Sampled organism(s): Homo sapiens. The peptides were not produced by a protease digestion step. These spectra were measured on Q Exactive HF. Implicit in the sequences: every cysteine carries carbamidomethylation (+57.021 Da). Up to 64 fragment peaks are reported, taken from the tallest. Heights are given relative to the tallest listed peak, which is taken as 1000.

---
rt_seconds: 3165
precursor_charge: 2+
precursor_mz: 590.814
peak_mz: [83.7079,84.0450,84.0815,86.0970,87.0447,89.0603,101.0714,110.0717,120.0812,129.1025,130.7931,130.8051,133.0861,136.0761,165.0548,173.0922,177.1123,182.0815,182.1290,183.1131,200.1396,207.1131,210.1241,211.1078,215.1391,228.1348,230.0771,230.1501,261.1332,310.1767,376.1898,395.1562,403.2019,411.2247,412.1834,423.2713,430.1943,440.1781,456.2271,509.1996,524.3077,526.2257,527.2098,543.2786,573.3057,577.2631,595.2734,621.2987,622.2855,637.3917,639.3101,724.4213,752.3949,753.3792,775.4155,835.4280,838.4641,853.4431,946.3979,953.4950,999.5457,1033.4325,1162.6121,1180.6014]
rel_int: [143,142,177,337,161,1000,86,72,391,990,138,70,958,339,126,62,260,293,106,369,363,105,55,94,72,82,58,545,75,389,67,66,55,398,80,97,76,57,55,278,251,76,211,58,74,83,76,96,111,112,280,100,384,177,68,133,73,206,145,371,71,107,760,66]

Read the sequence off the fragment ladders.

For precursor m/z 590.814 and charge 2+: neutral mass 1179.613 Da.

y series, reading in from the C-terminus, initial value water plus a proton (19.018):
y1 182.0815: +163.0637 = Y
y2 310.1767: +128.0952 = K
y3 411.2247: +101.0480 = T
y4 524.3077: +113.0830 = L/I
y5 637.3917: +113.0840 = L/I
y6 724.4213: +87.0296 = S
y7 838.4641: +114.0428 = N
y8 953.4950: +115.0309 = D
What is left from the last y ion to MH+: 227.13 = tentatively A + R, or L/I + N, or Q + V, order unknown

b series, read from the N-terminus, starting from a proton (1.007):
b2 228.1348: +227.1275 = tentatively A + R, or L/I + N, or Q + V, order unknown
b(n) 999.5457: +771.4109 = a gap of unknown composition
Last b -> MH+ - H2O (whole peptide): 163.06 = Y

What the steps support is {227.1275}DNSLLTKY; they leave the rest open. L = Leu or Ile.

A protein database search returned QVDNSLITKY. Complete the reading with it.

227.1275 Da is QV, whose residues add up to 227.127.
The whole peptide comes to 1179.614 Da, against 1179.613 measured.

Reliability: 99%
Annotated peaks: y1 +Y 182.0815, y2 +K 310.1767, y3 +T 411.2247, y4 +I 524.3077, y5 +L 637.3917, y6 +S 724.4213, y7 +N 838.4641, y8 +D 953.4950, b2 +QV 228.1348, b9 999.5457, b2-H2O 210.1241, b2-NH3 211.1078, b4-NH3 440.1781, b5-H2O 526.2257, b5-NH3 527.2098, b6-H2O 639.3101, b7-H2O 752.3949, b7-NH3 753.3792, b8-H2O 853.4431, a1 101.0714, a2 200.1396, int. DNSL 430.1943, Q-NH3 immonium 84.0450, K-NH3 immonium 84.0815, L/I immonium 86.0970, Y immonium 136.0761